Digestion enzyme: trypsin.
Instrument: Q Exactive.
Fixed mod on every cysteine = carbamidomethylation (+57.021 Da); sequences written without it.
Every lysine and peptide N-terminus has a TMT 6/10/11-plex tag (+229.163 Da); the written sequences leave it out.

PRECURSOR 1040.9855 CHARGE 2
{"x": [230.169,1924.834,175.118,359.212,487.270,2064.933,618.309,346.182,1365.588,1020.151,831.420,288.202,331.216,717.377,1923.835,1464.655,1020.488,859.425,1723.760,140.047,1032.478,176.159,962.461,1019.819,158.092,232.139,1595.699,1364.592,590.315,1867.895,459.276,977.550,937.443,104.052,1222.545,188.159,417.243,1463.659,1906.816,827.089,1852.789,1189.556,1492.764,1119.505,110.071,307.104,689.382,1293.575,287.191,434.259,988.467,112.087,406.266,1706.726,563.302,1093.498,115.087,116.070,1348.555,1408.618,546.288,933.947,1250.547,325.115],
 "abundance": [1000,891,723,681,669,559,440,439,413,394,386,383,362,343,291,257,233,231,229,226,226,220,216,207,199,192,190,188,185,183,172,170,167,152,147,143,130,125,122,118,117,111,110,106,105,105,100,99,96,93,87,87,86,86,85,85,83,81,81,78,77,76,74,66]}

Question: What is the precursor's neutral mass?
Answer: 2079.956 Da. Working: subtract the proton mass 1.00728 from the m/z, then multiply by 2.

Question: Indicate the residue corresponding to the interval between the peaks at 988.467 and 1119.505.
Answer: A gap of 131.038 fits methionine (M), residue mass 131.040.

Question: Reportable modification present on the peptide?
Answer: Nope.

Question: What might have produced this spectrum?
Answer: EQMVNMMEANQEELR
ID confidence: very strong, 99%

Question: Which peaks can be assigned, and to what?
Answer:
ion	m/z
imm. M	104.052
imm. R-NH3	112.087
y1-NH3	158.092
y1	175.118
intact tag	230.169
y2	288.202
a1	331.216
b1	359.212
y3	417.243
a2	459.276
b2	487.270
y4	546.288
a3	590.315
b3	618.309
a4	689.382
b4	717.377
b5	831.420
y7	859.425
b6	962.461
y8	988.467
prec-NH3^2+	1032.478
b7	1093.498
y9	1119.505
b8	1222.545
y10	1250.547
b9	1293.575
y11	1364.592
y12	1463.659

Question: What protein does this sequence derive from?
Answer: Guanylate-binding protein (NEMVEDRAFT_v1g200212, A7RPM0), residues 514 to 528.

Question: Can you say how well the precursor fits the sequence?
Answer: The mass error is -1.2 ppm, as the calculated m/z is 1040.9868.

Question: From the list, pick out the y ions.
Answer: y1, y2, y3, y4, y7, y8, y9, y10, y11 and y12.

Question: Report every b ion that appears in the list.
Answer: b1, b2, b3, b4, b5, b6, b7, b8 and b9.